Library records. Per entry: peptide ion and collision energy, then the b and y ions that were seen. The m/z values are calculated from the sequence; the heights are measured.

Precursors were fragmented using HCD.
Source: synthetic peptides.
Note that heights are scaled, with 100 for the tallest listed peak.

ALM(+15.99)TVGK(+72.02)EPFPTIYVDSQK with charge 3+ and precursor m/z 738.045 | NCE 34
147.113 24 y1
181.605 31 y3(2+)
185.128 10 b2
332.164 7 b3
362.203 9 y3
477.230 8 y4
525.777 11 y9(2+)
532.280 7 b5
576.299 12 y5
589.301 8 b6
852.446 16 y7
953.494 11 y8
1015.513 7 b9
1033.511 100 b18(2+)
1050.547 51 y9
1294.668 12 y11

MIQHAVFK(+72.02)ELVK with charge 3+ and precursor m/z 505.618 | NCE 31
147.113 100 y1
245.132 22 b2
246.181 32 y2
255.628 13 b4(2+)
291.147 15 b5(2+)
344.716 5 y5(2+)
359.265 24 y3
373.190 8 b3
418.250 17 y6(2+)
488.308 35 y4
510.249 13 b4
514.273 6 b8(2+)
571.832 49 y9(2+)
581.286 46 b5
635.861 15 y10(2+)
680.355 20 b6
688.424 35 y5
692.403 35 y11(2+)
827.423 8 b7
835.492 74 y6
934.561 24 y7
1005.598 42 y8
1027.539 5 b8
1142.657 10 y9
1156.582 5 b9
1269.666 1 b10

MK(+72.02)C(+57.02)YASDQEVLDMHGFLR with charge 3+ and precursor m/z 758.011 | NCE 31
175.119 55 y1
288.203 10 y2
332.164 100 b2
380.700 4 y6(2+)
435.271 6 y3
492.293 68 y4
494.755 11 y8(2+)
544.289 27 y9(2+)
608.811 5 y10(2+)
629.352 53 y5
672.840 17 y11(2+)
730.354 32 y12(2+)
760.392 67 y6
773.870 22 y13(2+)
809.388 19 y14(2+)
813.327 2 b6
875.419 43 y7
890.871 1 b14(2+)
890.920 28 y15(2+)
970.935 5 y16(2+)
988.503 73 y8
1087.572 40 y9
1216.614 16 y10
1344.673 33 y11
1459.700 8 y12
1546.732 2 y13
1617.769 1 y14

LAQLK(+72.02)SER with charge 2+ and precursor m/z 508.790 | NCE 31
175.119 19 y1
185.128 14 b2
296.158 3 y4(2+)
304.162 8 y2
313.187 12 b3
352.701 3 y5(2+)
357.213 2 b6(2+)
391.194 18 y3
416.730 2 y6(2+)
426.271 2 b4
452.248 1 y7(2+)
591.310 19 y4
704.394 100 y5
713.419 1 b6
832.452 23 y6
842.462 1 b7
903.489 14 y7

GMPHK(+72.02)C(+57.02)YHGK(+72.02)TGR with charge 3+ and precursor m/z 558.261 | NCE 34
175.119 13 y1
189.069 10 b2
232.140 6 y2
333.188 13 y3
364.196 13 y6(2+)
533.304 10 y4
590.326 100 y5
727.385 30 y6
890.448 20 y7

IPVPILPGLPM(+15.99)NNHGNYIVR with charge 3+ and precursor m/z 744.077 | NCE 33
175.119 12 y1
211.144 100 b2
274.187 3 y2
310.213 15 b3
387.271 2 y3
407.265 6 b4
429.733 2 y7(2+)
520.349 5 b5
550.335 1 y4
617.293 2 y10(2+)
633.433 2 b6
664.378 2 y5
665.820 44 y11(2+)
721.399 13 y6
750.872 6 y13(2+)
799.399 70 y14(2+)
855.941 21 y15(2+)
858.458 9 y7
961.009 8 y17(2+)
972.501 4 y8
979.022 2 b18(2+)
1086.544 6 y9
1330.632 19 y11
1500.738 2 y13
1597.790 12 y14

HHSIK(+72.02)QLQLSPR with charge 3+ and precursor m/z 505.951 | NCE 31
138.066 4 b2(2+)
175.119 50 y1
180.106 2 y3(2+)
272.172 32 y2
275.125 36 b2
300.677 1 y5(2+)
338.182 41 b5(2+)
359.204 31 y3
362.157 8 b3
402.212 41 b6(2+)
458.754 9 b7(2+)
472.288 85 y4
475.241 12 b4
521.306 5 y8(2+)
522.783 2 b8(2+)
579.325 4 b9(2+)
600.346 100 y5
671.367 1 b11(2+)
675.357 30 b5
713.430 41 y6
803.416 54 b6
841.489 16 y7
916.500 7 b7
1041.605 1 y8
1044.558 2 b8

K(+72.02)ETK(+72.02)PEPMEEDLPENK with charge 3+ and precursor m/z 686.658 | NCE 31
131.081 4 y2(2+)
147.113 25 y1
244.129 13 y4(2+)
261.156 20 y2
316.169 10 b4(2+)
330.166 18 b2
364.695 22 b5(2+)
390.198 11 y3
429.216 16 b6(2+)
431.214 16 b3
477.743 23 b7(2+)
487.251 100 y4
543.263 2 b8(2+)
552.747 2 y9(2+)
600.335 20 y5
601.274 27 y10(2+)
631.330 52 b4
715.362 8 y6
728.383 17 b5
834.887 2 b13(2+)
844.405 14 y7
857.425 23 b6
899.409 4 b14(2+)
956.430 3 b15(2+)
973.447 23 y8
1085.518 4 b8
1104.488 12 y9
1201.541 21 y10
1214.561 1 b9
1458.630 1 b11

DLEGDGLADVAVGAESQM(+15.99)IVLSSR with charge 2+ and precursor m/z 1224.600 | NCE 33
175.119 19 y1
229.118 15 b2
262.151 18 y2
349.183 38 y3
358.161 6 b3
415.182 6 b4
462.267 52 y4
561.336 28 y5
587.231 17 b6
674.420 11 y6
700.315 19 b7
771.352 10 b8
821.455 9 y7
886.379 8 b9
985.447 13 b10
1036.546 31 y9
1056.484 7 b11
1165.588 20 y10
1236.625 17 y11
1293.647 100 y12
1392.715 43 y13
1463.752 65 y14
1562.821 22 y15
1677.848 19 y16
1748.885 17 y17

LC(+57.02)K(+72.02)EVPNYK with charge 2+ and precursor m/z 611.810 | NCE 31
147.113 67 y1
274.122 3 b2
310.176 23 y2
424.219 19 y3
475.253 31 y7(2+)
521.272 100 y4
620.340 8 y5
702.349 2 b5
749.383 23 y6
799.402 1 b6
913.445 2 b7
949.499 14 y7

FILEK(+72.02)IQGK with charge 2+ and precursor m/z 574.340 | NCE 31
147.113 35 y1
204.134 30 y2
261.160 55 b2
332.193 27 y3
374.244 5 b3
387.721 2 y6(2+)
444.263 25 y7(2+)
445.277 25 y4
500.806 3 y8(2+)
503.286 5 b4
645.393 37 y5
703.403 6 b5
774.436 43 y6
887.520 100 y7
1000.604 7 y8
1001.567 3 b8

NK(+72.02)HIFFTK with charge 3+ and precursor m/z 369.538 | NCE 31
147.113 100 y1
198.118 13 y3(2+)
248.160 44 y2
271.652 2 y4(2+)
395.229 83 y3
396.724 9 y6(2+)
452.225 44 b3
496.782 26 y7(2+)
542.297 53 y4
565.309 8 b4
655.381 10 y5
712.378 5 b5
792.440 4 y6

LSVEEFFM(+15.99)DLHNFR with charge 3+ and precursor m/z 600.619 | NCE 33
175.119 34 y1
201.123 100 b2
287.148 7 y4(2+)
300.192 7 b3
322.187 26 y2
343.690 9 y5(2+)
401.204 6 y6(2+)
429.234 6 b4
436.230 61 y3
474.721 28 y7(2+)
548.256 42 y8(2+)
573.289 93 y4
621.790 41 y9(2+)
686.311 31 y10(2+)
686.373 68 y5
750.832 32 y11(2+)
800.367 7 y12(2+)
801.400 74 y6
843.883 13 y13(2+)
948.436 45 y7
1095.504 45 y8
1242.572 22 y9
1371.615 13 y10
1500.658 5 y11